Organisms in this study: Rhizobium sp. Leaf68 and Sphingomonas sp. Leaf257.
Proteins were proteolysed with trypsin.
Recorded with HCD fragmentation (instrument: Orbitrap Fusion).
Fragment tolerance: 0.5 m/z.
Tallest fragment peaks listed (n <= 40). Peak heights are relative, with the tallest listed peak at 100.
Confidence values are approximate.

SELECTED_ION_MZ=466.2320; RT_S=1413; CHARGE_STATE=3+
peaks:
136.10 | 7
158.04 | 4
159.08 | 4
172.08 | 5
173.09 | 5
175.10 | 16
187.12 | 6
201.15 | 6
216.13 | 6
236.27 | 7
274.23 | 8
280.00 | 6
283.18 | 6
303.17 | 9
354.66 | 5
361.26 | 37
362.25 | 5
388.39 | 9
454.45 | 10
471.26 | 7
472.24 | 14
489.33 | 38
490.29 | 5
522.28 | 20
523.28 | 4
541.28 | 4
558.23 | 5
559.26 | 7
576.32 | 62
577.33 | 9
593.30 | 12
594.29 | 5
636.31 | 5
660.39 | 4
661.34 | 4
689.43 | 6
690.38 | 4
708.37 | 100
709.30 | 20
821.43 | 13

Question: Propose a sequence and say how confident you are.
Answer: YRSDADLSQSVR (prob. 0.99)

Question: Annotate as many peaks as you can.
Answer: [(175.10, "y1"), (274.23, "y2"), (303.17, "b2-NH3"), (354.66, "b6++"), (361.26, "y3"), (362.25, "y3 isotope"), (471.26, "y4-H2O"), (472.24, "y4-NH3"), (489.33, "y4"), (490.29, "y4 isotope"), (522.28, "b4"), (523.28, "b4 isotope"), (576.32, "y5"), (577.33, "y5 isotope"), (593.30, "b5"), (594.29, "b5 isotope"), (689.43, "y6"), (708.37, "b6"), (709.30, "b6 isotope"), (821.43, "b7")]

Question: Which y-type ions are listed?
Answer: y1, y2, y3, y4, y5 and y6.